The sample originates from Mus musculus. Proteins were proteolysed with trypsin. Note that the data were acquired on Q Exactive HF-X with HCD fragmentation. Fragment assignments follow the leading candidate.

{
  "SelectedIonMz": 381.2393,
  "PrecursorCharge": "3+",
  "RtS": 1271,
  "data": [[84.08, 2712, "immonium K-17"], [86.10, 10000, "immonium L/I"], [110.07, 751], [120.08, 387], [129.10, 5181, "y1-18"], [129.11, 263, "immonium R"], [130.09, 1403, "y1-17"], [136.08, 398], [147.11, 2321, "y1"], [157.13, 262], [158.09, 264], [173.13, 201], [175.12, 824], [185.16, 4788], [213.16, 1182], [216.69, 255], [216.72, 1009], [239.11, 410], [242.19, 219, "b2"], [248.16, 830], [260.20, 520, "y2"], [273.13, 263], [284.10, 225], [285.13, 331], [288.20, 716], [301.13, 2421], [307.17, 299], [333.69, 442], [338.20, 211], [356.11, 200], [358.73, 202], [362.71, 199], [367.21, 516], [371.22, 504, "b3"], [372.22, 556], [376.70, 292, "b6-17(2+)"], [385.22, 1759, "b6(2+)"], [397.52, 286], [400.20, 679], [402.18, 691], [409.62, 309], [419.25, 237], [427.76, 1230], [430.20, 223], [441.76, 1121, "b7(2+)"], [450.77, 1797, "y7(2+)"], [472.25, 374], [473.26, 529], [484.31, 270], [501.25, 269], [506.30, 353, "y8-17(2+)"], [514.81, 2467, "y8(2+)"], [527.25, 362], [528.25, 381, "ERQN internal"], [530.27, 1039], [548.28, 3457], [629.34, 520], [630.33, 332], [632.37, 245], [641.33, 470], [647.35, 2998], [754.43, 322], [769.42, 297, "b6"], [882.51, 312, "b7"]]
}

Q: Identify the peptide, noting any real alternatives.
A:
- LKERQNLLK	almost certain, 98%